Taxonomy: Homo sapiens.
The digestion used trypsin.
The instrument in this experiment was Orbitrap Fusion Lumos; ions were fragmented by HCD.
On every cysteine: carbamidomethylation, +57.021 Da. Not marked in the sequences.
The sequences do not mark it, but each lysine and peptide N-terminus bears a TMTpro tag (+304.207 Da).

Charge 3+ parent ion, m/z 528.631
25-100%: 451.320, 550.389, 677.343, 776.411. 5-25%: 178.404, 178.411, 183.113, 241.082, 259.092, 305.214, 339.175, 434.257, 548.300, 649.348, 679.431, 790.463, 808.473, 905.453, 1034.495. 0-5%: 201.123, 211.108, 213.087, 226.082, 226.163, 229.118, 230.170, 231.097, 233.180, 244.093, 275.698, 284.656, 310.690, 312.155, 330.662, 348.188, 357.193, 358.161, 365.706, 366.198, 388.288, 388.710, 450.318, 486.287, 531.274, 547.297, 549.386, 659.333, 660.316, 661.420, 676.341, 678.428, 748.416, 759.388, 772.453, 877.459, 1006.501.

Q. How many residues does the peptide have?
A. Peptide length = 8 residues.

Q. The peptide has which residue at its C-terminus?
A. Residue: lysine (K).

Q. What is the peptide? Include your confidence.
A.
#1 ENEVEEVK: almost certain

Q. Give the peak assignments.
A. 677.343 (b3); 451.320 (y1); 550.389 (y2); 776.411 (b4); 548.300 (b2); 905.453 (b5); 808.473 (y4); 679.431 (y3); 1034.495 (b6); 649.348 (a3); 434.257 (b1); 259.092 (int. EE); 241.082 (int. EE-18); 305.214 (cleaved tag); 790.463 (y4-18); 748.416 (a4); 201.123 (int. EV-28); 661.420 (y3-18); 229.118 (int. EV); 275.698 (y2^2); 231.097 (int. EE-28); 1006.501 (a6); 226.163 (y1^2); 244.093 (int. NE); 358.161 (int. EVE); 877.459 (a5); 211.108 (int. EV-18); 759.388 (b4-17); 660.316 (b3-17); 531.274 (b2-17); 659.333 (b3-18); 226.082 (int. NE-18)

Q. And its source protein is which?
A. SERPINE1 mRNA-binding protein 1 (SERBP1, Q8NC51), residues 274 to 281.

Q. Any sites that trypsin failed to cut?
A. No.

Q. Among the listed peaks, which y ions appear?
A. y1, y2, y3 and y4.